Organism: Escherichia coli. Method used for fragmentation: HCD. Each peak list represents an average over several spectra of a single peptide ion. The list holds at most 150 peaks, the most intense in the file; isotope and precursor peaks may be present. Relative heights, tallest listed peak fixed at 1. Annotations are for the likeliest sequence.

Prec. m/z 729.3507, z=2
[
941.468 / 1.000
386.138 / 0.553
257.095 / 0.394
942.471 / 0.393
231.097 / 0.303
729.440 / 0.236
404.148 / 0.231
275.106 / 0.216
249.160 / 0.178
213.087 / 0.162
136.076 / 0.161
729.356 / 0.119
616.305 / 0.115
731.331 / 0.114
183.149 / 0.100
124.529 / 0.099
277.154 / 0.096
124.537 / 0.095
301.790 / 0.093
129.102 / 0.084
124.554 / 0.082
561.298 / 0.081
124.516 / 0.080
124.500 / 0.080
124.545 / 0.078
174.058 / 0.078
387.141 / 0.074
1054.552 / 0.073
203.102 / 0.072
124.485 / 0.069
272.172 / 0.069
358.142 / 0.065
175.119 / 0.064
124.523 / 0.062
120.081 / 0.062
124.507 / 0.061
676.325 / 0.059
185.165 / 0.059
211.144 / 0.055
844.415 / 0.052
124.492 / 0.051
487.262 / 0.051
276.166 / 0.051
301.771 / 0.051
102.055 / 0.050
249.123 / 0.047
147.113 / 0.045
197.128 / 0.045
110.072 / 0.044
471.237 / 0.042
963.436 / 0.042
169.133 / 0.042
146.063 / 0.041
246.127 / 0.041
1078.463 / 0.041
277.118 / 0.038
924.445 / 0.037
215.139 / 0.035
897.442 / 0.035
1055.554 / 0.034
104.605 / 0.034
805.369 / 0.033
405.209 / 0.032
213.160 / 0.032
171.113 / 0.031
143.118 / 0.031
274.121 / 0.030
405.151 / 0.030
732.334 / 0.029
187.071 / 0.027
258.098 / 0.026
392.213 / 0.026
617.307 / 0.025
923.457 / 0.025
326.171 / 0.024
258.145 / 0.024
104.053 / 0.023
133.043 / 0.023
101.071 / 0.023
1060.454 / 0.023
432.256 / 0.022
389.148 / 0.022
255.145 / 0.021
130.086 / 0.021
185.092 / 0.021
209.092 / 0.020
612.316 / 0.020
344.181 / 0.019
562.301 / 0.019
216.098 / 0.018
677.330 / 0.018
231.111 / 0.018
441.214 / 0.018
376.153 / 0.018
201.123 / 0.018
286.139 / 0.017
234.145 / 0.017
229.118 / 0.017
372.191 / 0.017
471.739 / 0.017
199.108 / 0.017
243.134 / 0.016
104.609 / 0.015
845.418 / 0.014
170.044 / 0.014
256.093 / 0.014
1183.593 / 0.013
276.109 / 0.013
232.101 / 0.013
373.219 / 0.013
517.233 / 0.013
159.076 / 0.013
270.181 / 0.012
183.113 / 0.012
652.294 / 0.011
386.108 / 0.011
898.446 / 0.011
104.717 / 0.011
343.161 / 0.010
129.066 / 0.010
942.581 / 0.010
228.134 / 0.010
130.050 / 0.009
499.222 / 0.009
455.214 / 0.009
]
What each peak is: 941.468 is y8; 386.138 is b3-H2O; 257.095 is b2-H2O; 942.471 is y8 M+1; 231.097 is internal-TE; 404.148 is b3; 275.106 is b2; 213.087 is internal-TE-H2O; 729.356 is p(2+); 616.305 is y5; 731.331 is y6; 183.149 is internal-LP-CO; 174.058 is b1; 387.141 is b3-H2O M+1; 1054.552 is y9; 203.102 is internal-TE-CO; 272.172 is y2; 175.119 is y1; 211.144 is internal-LP; 844.415 is y7; 487.262 is y4; 102.055 is Imm-E; 471.237 is y8(2+); 146.063 is a1; 924.445 is y8-NH3; 215.139 is internal-EL-CO; 1055.554 is y9 M+1; 171.113 is internal-TP-CO; 405.151 is b3 M+1; 732.334 is y6 M+1; 258.098 is b2-H2O M+1; 617.307 is y5 M+1; 923.457 is y8-H2O; 326.171 is internal-PID; 104.053 is Imm-M; 255.145 is y2-NH3; 344.181 is internal-TEL; 216.098 is internal-NT; 376.153 is a3; 201.123 is internal-ID-CO; 229.118 is internal-ID; 471.739 is y8(2+) M+1; 199.108 is internal-TP; 243.134 is internal-EL; 845.418 is y7 M+1; 1183.593 is y10; 276.109 is b2 M+1; 232.101 is internal-TE M+1; 373.219 is y3; 517.233 is b4; 499.222 is b4-H2O; 455.214 is internal-PIDE
Potential peptides:
#1 (+42.01)-MTELPIDENTPR (prob. 99%)
Modifications: acetylation on the N-terminus
Share of listed intensity explained: 61%
Bond coverage: 11 of 11
Order not fixed by the main ion series: none